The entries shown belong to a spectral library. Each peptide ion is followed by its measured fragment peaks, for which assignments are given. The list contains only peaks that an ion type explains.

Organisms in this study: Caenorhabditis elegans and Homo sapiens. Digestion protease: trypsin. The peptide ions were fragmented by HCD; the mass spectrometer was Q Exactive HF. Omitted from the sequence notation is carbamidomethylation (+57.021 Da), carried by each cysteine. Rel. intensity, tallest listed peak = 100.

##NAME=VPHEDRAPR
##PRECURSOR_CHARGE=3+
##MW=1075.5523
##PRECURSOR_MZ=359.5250
m/z, Intensity, label
84.045, 3.9, immonium E-H2O
88.040, 2.7, immonium D
102.055, 3.1, immonium E
110.072, 20.7, immonium H
112.087, 6.0, immonium R-NH3
157.110, 1.6, y1-H2O
158.093, 4.6, y1-NH3
169.134, 4.8, a2
175.119, 41.1, y1
197.129, 4.9, b2
207.124, 4.8, internal-PH-CO
217.083, 9.1, internal-ED-CO
235.119, 15.1, internal-PH
245.077, 5.0, internal-ED
249.098, 1.9, internal-HE-H2O
250.159, 17.4, y4 2+
255.145, 2.4, y2-NH3
267.108, 3.5, internal-HE
272.172, 4.3, y2
294.151, 38.0, y7 3+
307.672, 16.5, y5 2+
326.502, 38.8, y8 3+
343.208, 4.5, y3
363.188, 2.2, y6-H2O 2+
363.680, 2.5, y6-NH3 2+
372.193, 26.0, y6 2+
382.135, 2.5, internal-HED
431.716, 1.8, y7-H2O 2+
432.210, 16.8, y7-NH3 2+
440.723, 100.0, y7 2+
479.190, 2.4, internal-PHED
480.242, 1.2, y8-H2O 2+
480.737, 7.1, y8-NH3 2+
482.285, 1.7, y4-NH3
489.250, 50.7, y8 2+
499.311, 4.3, y4
597.311, 1.9, y5-NH3
726.352, 5.0, y6-NH3
P(correct): 99%

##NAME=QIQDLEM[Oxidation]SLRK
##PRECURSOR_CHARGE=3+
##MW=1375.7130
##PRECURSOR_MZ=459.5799
m/z, Intensity, label
101.071, 36.5, a1
102.055, 39.3, immonium E
129.102, 100.0, y1-H2O
130.086, 45.9, y1-NH3
147.113, 82.3, y1
214.155, 24.2, a2
224.139, 9.8, b2-H2O
225.122, 13.9, b2-NH3
242.149, 7.9, b2
243.162, 7.7, y4-H2O 2+
293.688, 7.5, y5-CH4SO 2+
303.213, 7.2, y2
325.686, 8.3, y5 2+
352.196, 9.2, b3-H2O
381.203, 10.7, y6-H2O 2+
390.205, 10.2, y6 2+
416.296, 8.4, y3
446.748, 12.0, y7 2+
467.225, 43.6, b4-H2O
472.264, 9.0, y8-CH4SO 2+
503.331, 27.9, y4
504.265, 11.7, y8 2+
559.286, 9.9, y9-H2O 2+
559.781, 19.0, y9-NH3 2+
580.309, 14.3, b5-H2O
586.369, 22.0, y5-CH4SO
650.365, 13.1, y5
779.410, 11.7, y6
P(correct): 99%

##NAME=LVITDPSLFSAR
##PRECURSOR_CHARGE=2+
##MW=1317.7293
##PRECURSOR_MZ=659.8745
m/z, Intensity, label
112.087, 1.2, immonium R-NH3
120.081, 16.5, immonium F
157.097, 1.3, internal-PS-CO
158.092, 1.5, y1-NH3
159.077, 1.4, internal-SA
167.082, 1.3, internal-PS-H2O
173.128, 3.6, internal-SL-CO
175.119, 10.6, y1
183.113, 1.5, internal-SL-H2O
185.092, 3.5, internal-PS
185.165, 78.3, a2
187.144, 8.6, internal-IT-CO
189.087, 1.3, internal-TD-CO
197.129, 6.5, internal-IT-H2O
201.124, 5.2, internal-SL
213.087, 1.5, internal-DP
213.160, 68.4, b2
215.139, 9.4, internal-IT
217.081, 1.5, internal-TD
233.164, 1.2, internal-LF-CO
246.156, 2.1, y2
261.159, 1.2, internal-LF
280.166, 2.4, internal-PSL-H2O
296.198, 1.2, internal-VIT-H2O
298.176, 2.5, internal-PSL
300.119, 1.5, internal-DPS
312.155, 8.4, internal-ITD-H2O
314.207, 1.9, internal-VIT
316.160, 2.1, y3-NH3
326.244, 4.2, b3
330.166, 4.9, internal-ITD
333.188, 3.8, y3
389.216, 7.9, y7 2+
409.280, 1.3, b4-H2O
427.291, 1.3, b4
429.236, 1.3, internal-VITD
445.246, 1.2, internal-PSLF
463.232, 1.3, y4-NH3
480.257, 6.2, y4
593.340, 2.9, y5
680.374, 4.1, y6
759.415, 2.6, y7-H2O
760.402, 4.0, y7-NH3
777.426, 100.0, y7
892.456, 12.7, y8
993.503, 21.4, y9
1106.584, 17.9, y10
P(correct): 99%

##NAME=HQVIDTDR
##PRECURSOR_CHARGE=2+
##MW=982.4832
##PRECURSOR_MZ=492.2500
m/z, Intensity, label
72.082, 9.8, immonium V
74.061, 11.6, immonium T
84.045, 9.7, immonium Q-NH3
86.097, 17.2, immonium L/I
88.040, 3.8, immonium D
101.072, 15.3, immonium Q
110.072, 100.0, immonium H
112.087, 3.8, immonium R-NH3
158.092, 5.0, y1-NH3
175.119, 36.5, y1
248.114, 4.9, b2-H2O
249.098, 11.8, b2-NH3
266.125, 17.1, b2
347.181, 3.8, b3-H2O
365.192, 4.1, b3
391.194, 16.4, y3
414.715, 4.2, y7-H2O 2+
506.219, 6.0, y4
619.304, 7.4, y5
718.375, 19.6, y6
829.406, 4.6, y7-NH3
846.436, 11.6, y7
P(correct): 99%